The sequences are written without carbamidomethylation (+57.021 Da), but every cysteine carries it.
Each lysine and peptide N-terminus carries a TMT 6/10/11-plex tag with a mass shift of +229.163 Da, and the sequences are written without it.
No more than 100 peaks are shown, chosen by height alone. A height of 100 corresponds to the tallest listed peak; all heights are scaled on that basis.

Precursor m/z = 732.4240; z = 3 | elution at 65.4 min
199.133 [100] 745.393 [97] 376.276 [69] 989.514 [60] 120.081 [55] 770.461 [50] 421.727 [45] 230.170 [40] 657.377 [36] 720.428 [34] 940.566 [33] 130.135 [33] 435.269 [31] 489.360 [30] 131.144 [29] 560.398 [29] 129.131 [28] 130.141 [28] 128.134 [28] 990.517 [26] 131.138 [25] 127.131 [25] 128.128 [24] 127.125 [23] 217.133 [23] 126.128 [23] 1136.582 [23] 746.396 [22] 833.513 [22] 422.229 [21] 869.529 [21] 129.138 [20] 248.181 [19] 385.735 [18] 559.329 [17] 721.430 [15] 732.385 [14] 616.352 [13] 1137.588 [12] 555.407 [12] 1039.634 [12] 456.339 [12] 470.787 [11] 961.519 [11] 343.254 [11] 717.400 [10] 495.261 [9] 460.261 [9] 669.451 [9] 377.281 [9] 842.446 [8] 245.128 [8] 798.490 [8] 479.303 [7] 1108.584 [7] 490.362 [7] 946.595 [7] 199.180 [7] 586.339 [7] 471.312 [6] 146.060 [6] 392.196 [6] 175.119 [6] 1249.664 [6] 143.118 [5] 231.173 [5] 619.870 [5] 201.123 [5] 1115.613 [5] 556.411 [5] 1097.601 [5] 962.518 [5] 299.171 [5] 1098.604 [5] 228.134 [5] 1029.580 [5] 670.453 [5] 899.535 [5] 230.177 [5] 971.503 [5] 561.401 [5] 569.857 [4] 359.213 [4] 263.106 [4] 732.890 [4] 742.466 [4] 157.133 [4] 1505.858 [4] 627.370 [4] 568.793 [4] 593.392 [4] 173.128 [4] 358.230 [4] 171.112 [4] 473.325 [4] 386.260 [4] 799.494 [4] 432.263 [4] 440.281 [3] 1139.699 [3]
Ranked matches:
1. ETVGEPFFLLLCAIK [confident]
Formula: C98[13C]8H169N19[15N]2O26S
Theoretical neutral mass: 2194.2477 Da
Bond coverage: 14 of 14
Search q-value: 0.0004
Observed mass: 2194.250 Da
Residues the ladder does not order: none
Peak annotations: {"120.08": "immonium F", "126.13": "reporter ion", "127.13": "reporter ion", "127.13": "reporter ion", "128.13": "reporter ion", "128.13": "reporter ion", "129.13": "reporter ion", "129.14": "reporter ion", "130.14": "reporter ion", "130.14": "reporter ion", "131.14": "reporter ion", "131.14": "reporter ion", "230.17": "whole tag", "231.17": "whole tag 13C", "359.21": "b1", "376.28": "y1", "377.28": "y1 13C", "392.20": "int. PFF", "432.26": "a2", "460.26": "b2", "489.36": "y2", "490.36": "y2 13C", "559.33": "b3", "560.40": "y3", "561.40": "y3 13C", "616.35": "b4", "717.40": "a5", "720.43": "y4", "721.43": "y4 13C", "745.39": "b5", "746.40": "b5 13C", "833.51": "y5", "842.45": "b6", "946.60": "y6", "961.52": "a7", "962.52": "a7 13C", "971.50": "b7-H2O", "989.51": "b7", "990.52": "b7 13C", "1108.58": "a8", "1136.58": "b8", "1137.59": "b8 13C", "1249.66": "b9"}

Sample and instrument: The origin of the sample is Rattus norvegicus. Sample conditions: material: whole brain. Digestion of the proteins employed trypsin. The mass spectrometer used was Orbitrap Fusion, with HCD as the fragmentation method.